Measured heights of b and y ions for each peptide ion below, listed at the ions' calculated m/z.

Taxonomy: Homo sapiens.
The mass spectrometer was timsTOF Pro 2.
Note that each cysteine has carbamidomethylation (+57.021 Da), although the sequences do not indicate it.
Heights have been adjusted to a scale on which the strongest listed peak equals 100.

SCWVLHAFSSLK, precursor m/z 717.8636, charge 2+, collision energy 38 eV
434.149 42 b3
434.261 43 y4
533.218 55 b4
581.329 88 y5
646.302 18 b5
652.366 71 y6
789.425 69 y7
854.398 100 b7
902.509 42 y8
1001.466 85 b8

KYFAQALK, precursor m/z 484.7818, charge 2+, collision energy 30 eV
331.234 61 y3
439.234 9 b3
459.293 29 y4
510.271 41 b4
530.330 100 y5
677.398 70 y6
709.367 21 b6
822.451 42 b7
840.461 50 y7

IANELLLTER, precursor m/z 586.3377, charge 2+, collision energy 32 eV
304.162 46 y2
405.209 14 y3
428.214 30 b4
518.293 86 y4
631.377 30 y5
744.461 100 y6
987.547 35 y8
1058.584 54 y9

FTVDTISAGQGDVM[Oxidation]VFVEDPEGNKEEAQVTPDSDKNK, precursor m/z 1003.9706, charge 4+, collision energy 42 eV
249.123 35 b2
463.219 45 b4
504.278 99 y4
564.266 29 b5
677.350 64 b6
706.337 12 y6
764.383 47 b7
803.389 31 y7
835.420 40 b8
851.916 12 y15 2+
892.441 28 b9
904.437 100 y8
993.474 48 y18 2+
1003.505 83 y9
1020.500 13 b10
1050.988 39 y19 2+
1131.564 14 y10
1165.043 86 y21 2+
1192.548 24 b12
1238.577 13 y22 2+
1361.629 77 y24 2+
1438.652 49 b14
1441.656 28 b27 2+
1460.686 65 y13
1497.188 19 y27 2+
1589.728 31 y29 2+

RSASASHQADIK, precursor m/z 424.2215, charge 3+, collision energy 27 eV
260.197 68 y2
287.663 19 y5 2+
349.172 17 b7 2+
402.210 100 b4
413.202 83 b8 2+
506.234 56 b10 2+
560.279 76 b6
697.338 81 b7
1011.460 36 b10

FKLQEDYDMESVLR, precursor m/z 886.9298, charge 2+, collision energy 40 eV
276.171 83 b2
387.271 24 y3
389.255 100 b3
474.303 30 y4
517.313 77 b4
603.346 29 y5
646.356 54 b5
734.387 93 y6
761.383 85 b6
849.413 37 y7
924.446 23 b7
1012.477 56 y8
1039.473 41 b8
1127.504 45 y9
1170.514 32 b9
1256.546 13 y10
1384.605 77 y11
1386.588 15 b11
1497.689 48 y12

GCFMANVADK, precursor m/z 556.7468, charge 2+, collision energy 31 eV
262.140 64 y2
333.177 29 y3
365.128 46 b3
432.245 84 y4
546.288 48 y5
617.325 100 y6
748.366 47 y7
895.434 29 y8

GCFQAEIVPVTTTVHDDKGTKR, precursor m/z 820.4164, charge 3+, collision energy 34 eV
218.059 10 b2
365.128 76 b3
493.186 18 b4
564.224 51 b5
589.378 43 y5
679.855 20 y12 2+
693.266 46 b6
704.405 23 y6
777.915 11 y14 2+
806.350 9 b7
827.450 20 y15 2+
878.422 34 b16 2+
883.992 32 y16 2+
905.419 20 b8
948.513 32 y17 2+
984.031 100 y18 2+
1048.061 18 y19 2+
1055.559 10 y9
1121.595 19 y20 2+
1257.655 19 y11
1358.702 23 y12
1554.823 12 y14

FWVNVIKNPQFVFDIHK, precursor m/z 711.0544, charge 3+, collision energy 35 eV
284.172 100 y2
330.179 10 y5 2+
334.155 48 b2
379.713 45 y6 2+
397.256 49 y3
433.223 24 b3
444.261 82 b7 2+
501.282 13 b8 2+
512.283 24 y4
547.266 45 b4
549.808 25 b9 2+
565.803 73 y9 2+
646.335 55 b5
659.351 81 y5
686.872 10 y11 2+
687.372 69 b11 2+
743.414 52 y12 2+
758.420 44 y6
792.948 23 y13 2+
849.970 32 y14 2+
899.504 70 y15 2+
905.488 10 y7
993.025 24 b16 2+
1001.557 30 b8
1130.599 25 y9
1244.642 11 y10
1372.737 10 y11
1373.736 22 b11

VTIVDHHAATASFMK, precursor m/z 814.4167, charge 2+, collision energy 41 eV
278.153 87 y2
425.222 48 y3
528.303 44 b5
665.362 100 b6
684.339 50 y6
755.376 52 y7
944.495 67 b9
963.472 46 y9
1100.531 56 y10
1116.580 79 b11
1481.721 19 b14